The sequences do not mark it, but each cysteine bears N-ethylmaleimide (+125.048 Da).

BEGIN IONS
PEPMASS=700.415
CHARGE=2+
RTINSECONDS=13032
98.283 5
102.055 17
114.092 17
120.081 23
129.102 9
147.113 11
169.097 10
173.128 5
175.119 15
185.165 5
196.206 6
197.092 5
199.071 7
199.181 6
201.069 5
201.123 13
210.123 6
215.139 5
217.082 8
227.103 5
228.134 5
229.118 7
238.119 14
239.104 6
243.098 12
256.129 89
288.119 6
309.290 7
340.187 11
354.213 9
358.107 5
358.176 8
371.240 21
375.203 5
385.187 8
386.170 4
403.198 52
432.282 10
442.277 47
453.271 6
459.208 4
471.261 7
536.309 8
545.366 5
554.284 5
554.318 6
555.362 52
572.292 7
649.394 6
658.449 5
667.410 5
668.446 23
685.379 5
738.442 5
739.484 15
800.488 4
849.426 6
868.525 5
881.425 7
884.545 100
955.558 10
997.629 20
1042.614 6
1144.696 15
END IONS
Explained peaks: 147.113 y(1) +K, 432.282 y(4) +TLA, 545.366 y(5) +I, 658.449 y(6) +I, 884.545 y(8) +PE, 997.629 y(9) +L, 1144.696 y(10) +F, 256.129 b(2) +(+42.01)-VN, 403.198 b(3) +F, 129.102 y(1)-H2O, 201.123 y(2)-NH3, 238.119 b(2)-H2O, 239.104 b(2)-NH3, 385.187 b(3)-H2O, 386.170 b(3)-NH3, 114.092 a(1), 228.134 a(2), 375.203 a(3), 215.139 int. IT, 227.103 int. PE, 340.187 int. LPE, 453.271 int. LPEI, 554.318 int. PEIIT, 102.055 imm(E), 120.081 imm(F)
Potential peptides:
- (+42.01)-VNFLPEIITLAK 50%

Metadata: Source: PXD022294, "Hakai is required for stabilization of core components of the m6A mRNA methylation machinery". Origin (species): Drosophila melanogaster. Sample details: strain: S2R+; material: cells; genotype: control knockdown (lacZ dsRNA). Peptides were generated by digestion with trypsin. MS instrument: Q Exactive Plus | fragmentation: HCD.